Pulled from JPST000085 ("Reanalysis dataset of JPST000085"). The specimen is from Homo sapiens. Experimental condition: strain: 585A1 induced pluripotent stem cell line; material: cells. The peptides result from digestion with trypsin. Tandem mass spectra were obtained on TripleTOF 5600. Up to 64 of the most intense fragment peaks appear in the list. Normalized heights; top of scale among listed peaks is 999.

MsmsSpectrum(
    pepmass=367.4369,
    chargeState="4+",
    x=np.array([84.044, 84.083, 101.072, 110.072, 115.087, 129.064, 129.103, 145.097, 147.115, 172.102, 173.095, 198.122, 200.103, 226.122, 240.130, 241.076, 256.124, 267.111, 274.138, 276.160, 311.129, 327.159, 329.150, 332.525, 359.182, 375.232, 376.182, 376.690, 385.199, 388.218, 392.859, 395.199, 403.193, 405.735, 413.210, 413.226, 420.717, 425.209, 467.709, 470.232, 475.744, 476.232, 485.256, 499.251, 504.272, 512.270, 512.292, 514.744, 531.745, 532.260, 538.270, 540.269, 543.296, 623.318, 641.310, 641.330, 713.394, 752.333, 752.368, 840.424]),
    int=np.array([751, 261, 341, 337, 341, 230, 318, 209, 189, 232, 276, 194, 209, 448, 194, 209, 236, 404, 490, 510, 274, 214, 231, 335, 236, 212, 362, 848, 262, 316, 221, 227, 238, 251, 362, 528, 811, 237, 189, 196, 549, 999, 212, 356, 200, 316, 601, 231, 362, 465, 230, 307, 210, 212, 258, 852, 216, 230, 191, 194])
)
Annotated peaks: {"y8-NH3++": 476.232, "y5": 641.330, "y6-NH3++": 376.690, "y7++": 420.717, "imm(E-H2O)": 84.044, "y4": 512.292, "y8-H2O++": 475.744, "y2": 276.160, "b3": 274.138, "internal PQ": 226.122, "internal HE": 267.111, "y3": 413.210, "b5": 499.251, "imm(Q)": 101.072, "imm(H)": 110.072, "y1-H2O": 129.103, "y9-NH3++": 540.269, "b2": 173.095, "y6++": 385.199, "internal AQE": 329.150, "y3-H2O": 395.199, "y5-H2O": 623.318, "a2": 145.097, "internal QA": 200.103, "y7": 840.424, "y6-NH3": 752.368, "y1": 147.115}
Top candidate: TATPQQAQEVHEK
Confidence: confident
Also possible: none close
Monoisotopic mass: 1465.7161 Da
Mass error: +1.6 ppm
Share of listed intensity explained: 57%
Bond coverage: 10 of 12
Protein: Triosephosphate isomerase (TPI1, P60174)
Species: Homo sapiens
Order not shown by the fragments: T1-A2, P4-Q5